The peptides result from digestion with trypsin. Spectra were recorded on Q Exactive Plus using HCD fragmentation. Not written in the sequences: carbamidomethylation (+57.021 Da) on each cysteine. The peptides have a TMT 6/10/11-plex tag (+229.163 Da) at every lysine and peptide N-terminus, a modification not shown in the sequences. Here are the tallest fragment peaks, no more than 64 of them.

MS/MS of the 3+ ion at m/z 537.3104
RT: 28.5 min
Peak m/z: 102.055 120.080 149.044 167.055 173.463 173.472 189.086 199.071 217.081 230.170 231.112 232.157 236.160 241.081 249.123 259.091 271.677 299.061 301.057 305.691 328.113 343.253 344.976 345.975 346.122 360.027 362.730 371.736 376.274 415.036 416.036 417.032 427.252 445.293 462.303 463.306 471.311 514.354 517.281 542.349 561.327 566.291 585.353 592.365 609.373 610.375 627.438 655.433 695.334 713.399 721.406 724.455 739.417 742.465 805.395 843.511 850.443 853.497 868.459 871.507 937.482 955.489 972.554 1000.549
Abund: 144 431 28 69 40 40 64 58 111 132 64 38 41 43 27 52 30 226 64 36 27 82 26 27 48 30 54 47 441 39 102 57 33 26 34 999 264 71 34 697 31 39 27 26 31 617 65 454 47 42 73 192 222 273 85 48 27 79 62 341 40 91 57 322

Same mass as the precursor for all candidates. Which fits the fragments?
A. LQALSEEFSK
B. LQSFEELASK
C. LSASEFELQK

A, sequence LQALSEEFSK. Count the b and y ions that match: 15 for A, 5 for B and 2 for C.

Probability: 0.99
Annotated peaks: 102.055 E immonium, 120.080 F immonium, 189.086 internal SE-CO, 199.071 internal SE-H2O, 217.081 internal SE, 230.170 tag ion, 232.157 y2++, 241.081 internal EE-H2O, 259.091 internal EE, 305.691 y3++, 328.113 internal SEE-H2O, 343.253 b1, 346.122 internal SEE, 376.274 y1, 445.293 y2-H2O, 463.306 y2, 471.311 b2, 514.354 a3, 542.349 b3, 592.365 y3-H2O, 610.375 y3, 627.438 a4, 655.433 b4, 721.406 y4-H2O, 724.455 b5-H2O, 739.417 y4, 742.465 b5, 843.511 a6, 850.443 y5-H2O, 853.497 b6-H2O, 868.459 y5, 871.507 b6, 937.482 y6-H2O, 955.489 y6, 972.554 a7, 1000.549 b7